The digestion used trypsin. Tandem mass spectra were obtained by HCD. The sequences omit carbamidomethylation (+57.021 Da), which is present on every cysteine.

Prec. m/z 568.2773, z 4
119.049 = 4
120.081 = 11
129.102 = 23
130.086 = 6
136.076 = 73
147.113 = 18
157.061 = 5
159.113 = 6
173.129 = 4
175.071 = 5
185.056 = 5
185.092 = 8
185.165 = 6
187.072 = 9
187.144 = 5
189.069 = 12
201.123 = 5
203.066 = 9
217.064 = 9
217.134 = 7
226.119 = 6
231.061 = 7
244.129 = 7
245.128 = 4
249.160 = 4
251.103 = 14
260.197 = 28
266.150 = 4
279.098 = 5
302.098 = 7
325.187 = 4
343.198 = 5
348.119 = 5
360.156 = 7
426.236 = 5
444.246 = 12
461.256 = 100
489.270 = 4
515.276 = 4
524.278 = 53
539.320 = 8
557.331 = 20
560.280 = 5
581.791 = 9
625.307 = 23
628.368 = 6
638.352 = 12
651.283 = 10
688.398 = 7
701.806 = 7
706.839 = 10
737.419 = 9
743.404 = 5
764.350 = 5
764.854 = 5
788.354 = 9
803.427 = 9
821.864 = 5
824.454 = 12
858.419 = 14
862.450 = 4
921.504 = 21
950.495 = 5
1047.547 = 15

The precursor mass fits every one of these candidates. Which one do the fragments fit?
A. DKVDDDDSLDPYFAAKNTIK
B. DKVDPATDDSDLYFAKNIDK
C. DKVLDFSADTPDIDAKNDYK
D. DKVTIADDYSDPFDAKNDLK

DKVTIADDYSDPFDAKNDLK, choice D. Looking at matched b and y ions, we get 5 for A, 6 for B, 3 for C and 19 for D.

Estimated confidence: very high
Assignments: 136.08 is Y immonium; 524.28 is y(9)++; 260.20 is y(2); 129.10 is y(1)-H2O; 625.31 is y(11)++; 557.33 is b(5); 147.11 is y(1); 1047.55 is y(9); 251.10 is internal-YS; 858.42 is b(8); 444.25 is b(4); 120.08 is F immonium; 706.84 is y(12)++; 803.43 is y(7); 581.79 is y(10)++; 187.07 is internal-AD; 203.07 is internal-SD; 539.32 is b(5)-H2O; 302.10 is internal-ADD; 217.13 is internal-PF-CO; 244.13 is b(2); 360.16 is internal-DPF; 231.06 is internal-DD; 688.40 is y(6); 226.12 is b(2)-H2O; 130.09 is y(1)-NH3; 628.37 is b(6); 950.50 is y(8); 764.85 is y(13)++ isotope; 426.24 is b(4)-H2O; 175.07 is internal-SD-CO; 185.06 is internal-SD-H2O; 343.20 is b(3); 764.35 is y(13)++; 279.10 is internal-DY; 821.86 is y(14)++; 201.12 is internal-VT; 325.19 is b(3)-H2O; 245.13 is internal-PF; 489.27 is y(4); 515.28 is y(9)-H2O++; 173.13 is internal-VT-CO